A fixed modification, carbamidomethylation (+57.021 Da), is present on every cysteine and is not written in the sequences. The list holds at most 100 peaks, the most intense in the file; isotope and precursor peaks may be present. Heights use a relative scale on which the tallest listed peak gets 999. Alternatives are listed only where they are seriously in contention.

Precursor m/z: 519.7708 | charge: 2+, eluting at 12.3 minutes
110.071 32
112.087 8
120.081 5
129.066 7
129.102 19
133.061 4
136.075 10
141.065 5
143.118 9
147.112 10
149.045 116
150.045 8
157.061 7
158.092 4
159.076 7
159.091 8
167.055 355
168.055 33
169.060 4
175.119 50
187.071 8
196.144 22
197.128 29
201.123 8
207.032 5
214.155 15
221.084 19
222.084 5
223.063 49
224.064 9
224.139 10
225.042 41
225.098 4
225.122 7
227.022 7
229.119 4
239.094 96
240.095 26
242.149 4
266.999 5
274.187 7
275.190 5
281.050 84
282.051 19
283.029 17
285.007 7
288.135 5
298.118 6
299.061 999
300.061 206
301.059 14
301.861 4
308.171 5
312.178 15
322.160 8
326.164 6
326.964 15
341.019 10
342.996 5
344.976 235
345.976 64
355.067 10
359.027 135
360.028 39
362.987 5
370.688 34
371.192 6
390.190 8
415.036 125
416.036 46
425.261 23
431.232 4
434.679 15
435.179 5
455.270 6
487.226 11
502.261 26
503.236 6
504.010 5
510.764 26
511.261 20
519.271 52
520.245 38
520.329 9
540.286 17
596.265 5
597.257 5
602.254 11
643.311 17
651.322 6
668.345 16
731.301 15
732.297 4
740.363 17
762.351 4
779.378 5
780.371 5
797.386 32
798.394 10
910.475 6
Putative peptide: QLEQDLHR
Reliability: 90%
Close rivals: none in contention
Elemental formula: C43H71N15O15 | Theoretical neutral mass: 1037.5254 Da | Error: +1.6 ppm | Matched intensity: 9% | Bond coverage: 7 of 7 | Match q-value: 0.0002 | Measured neutral mass: 1037.527 Da | Order not fixed by the main ion series: none
Assigned peaks: y1 at 175.119; y2 at 312.178; y3 at 425.261; y4 at 540.286; y5 at 668.345; y6 at 797.386; y7 at 910.475; b2 at 242.149; y1-NH3 at 158.092; y5-NH3 at 651.322; y5-NH3++ at 326.164; y6-H2O at 779.378; y6-H2O++ at 390.190; b2-H2O at 224.139; b2-NH3 at 225.122; b5-H2O at 596.265; b5-NH3 at 597.257; a2 at 214.155; prec-H2O++ at 510.764; imm. H at 110.071; imm. R-NH3 at 112.087; prec-H2O++ isotope at 511.261; y6 isotope at 798.394

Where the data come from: For digestion, trypsin was used. Note that the data were acquired on Q Exactive with HCD fragmentation.